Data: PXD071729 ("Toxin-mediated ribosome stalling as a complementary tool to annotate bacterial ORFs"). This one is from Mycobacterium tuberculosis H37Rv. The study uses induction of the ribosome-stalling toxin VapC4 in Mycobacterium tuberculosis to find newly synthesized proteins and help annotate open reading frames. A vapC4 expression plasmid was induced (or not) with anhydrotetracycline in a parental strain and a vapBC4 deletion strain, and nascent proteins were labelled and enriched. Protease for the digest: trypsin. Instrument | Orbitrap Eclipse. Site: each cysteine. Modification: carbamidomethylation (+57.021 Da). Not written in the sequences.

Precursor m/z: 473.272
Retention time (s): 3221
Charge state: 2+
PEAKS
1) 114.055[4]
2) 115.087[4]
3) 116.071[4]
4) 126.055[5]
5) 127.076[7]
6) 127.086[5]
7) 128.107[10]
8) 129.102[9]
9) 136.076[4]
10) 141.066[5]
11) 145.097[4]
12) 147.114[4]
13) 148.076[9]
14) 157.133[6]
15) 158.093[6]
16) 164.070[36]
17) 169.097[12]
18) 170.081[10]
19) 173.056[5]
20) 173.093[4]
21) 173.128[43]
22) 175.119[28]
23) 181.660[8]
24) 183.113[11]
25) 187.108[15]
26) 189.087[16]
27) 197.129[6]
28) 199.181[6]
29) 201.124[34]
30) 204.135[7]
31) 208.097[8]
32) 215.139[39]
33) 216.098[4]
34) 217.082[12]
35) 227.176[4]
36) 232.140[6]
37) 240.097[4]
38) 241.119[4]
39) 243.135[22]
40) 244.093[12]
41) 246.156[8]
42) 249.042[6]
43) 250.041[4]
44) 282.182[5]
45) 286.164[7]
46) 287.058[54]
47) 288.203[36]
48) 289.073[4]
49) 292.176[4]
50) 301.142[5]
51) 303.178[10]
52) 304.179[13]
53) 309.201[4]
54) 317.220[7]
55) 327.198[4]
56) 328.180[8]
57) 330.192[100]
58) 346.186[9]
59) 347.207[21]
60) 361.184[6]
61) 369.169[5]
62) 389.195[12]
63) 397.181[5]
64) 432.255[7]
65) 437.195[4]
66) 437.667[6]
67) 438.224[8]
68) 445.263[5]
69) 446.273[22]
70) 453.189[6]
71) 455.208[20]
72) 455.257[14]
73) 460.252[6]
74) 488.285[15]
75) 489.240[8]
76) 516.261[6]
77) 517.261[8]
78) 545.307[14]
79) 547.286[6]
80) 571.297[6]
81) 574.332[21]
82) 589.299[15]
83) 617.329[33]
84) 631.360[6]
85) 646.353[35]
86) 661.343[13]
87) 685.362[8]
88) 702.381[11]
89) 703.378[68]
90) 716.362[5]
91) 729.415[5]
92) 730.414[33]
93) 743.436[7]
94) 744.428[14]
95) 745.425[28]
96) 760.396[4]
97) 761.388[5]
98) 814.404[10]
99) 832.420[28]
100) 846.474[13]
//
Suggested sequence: VTVTAADLR, probability 0.99
Calculated monoisotopic mass: 944.5291 Da; Share of listed intensity explained: 19%; Bond coverage: 6 of 8; Source protein: Antitoxin VapB2 (vapB2, O07227); Species: Mycobacterium tuberculosis
Peak assignments:
y1: 175.119
y2: 288.203
y5: 545.307
y6: 646.353
y7: 745.425
y8: 846.474
b2: 201.124
y1-NH3: 158.093
b2-H2O: 183.113
b3-H2O: 282.182
a2: 173.128